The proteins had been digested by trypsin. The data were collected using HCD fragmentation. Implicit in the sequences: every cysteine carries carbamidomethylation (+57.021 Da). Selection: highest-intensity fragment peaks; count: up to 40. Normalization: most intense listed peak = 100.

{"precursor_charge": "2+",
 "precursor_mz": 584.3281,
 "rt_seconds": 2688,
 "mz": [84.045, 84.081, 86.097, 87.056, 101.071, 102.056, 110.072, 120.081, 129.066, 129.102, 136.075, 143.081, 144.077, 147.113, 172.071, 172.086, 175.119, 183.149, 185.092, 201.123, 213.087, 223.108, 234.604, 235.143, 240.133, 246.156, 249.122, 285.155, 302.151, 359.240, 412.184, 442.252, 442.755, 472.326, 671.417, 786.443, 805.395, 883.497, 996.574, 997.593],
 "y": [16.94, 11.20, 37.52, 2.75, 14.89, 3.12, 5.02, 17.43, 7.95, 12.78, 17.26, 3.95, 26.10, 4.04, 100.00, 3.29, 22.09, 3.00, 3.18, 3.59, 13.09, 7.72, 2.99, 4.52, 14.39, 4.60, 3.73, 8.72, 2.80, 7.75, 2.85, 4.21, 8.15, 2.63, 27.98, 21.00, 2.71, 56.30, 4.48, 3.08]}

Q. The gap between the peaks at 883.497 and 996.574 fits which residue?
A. The gap is 113.077, which matches leucine or isoleucine (L/I), residue mass 113.084.

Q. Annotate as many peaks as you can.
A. [(175.119, "y1 +R"), (246.156, "y2 +A"), (359.240, "y3 +L"), (472.326, "y4 +L"), (671.417, "y6 +AQ"), (786.443, "y7 +D"), (883.497, "y8 +P"), (442.252, "y8²⁺"), (996.574, "y9 +L"), (172.071, "b1 +(carb)-Q"), (285.155, "b2 +L"), (144.077, "a1"), (185.092, "int(PD-CO)"), (213.087, "int(PD)"), (412.184, "int(PDAQ)"), (84.045, "imm. Q-NH3"), (86.097, "imm. L/I"), (101.071, "imm. Q")]

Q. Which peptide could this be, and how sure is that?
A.
#1 (carb)-QLPDAQLLAR [0.99]

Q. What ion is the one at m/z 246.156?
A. That's y2 at m/z 246.156, in other words the last 2 residues (AR), charge 1+.

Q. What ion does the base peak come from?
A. At m/z 172.071: b1, corresponding to the first residue (Q), charge 1+.

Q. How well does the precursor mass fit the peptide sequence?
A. m/z calculated: 584.3277. Resulting error: +0.7 ppm.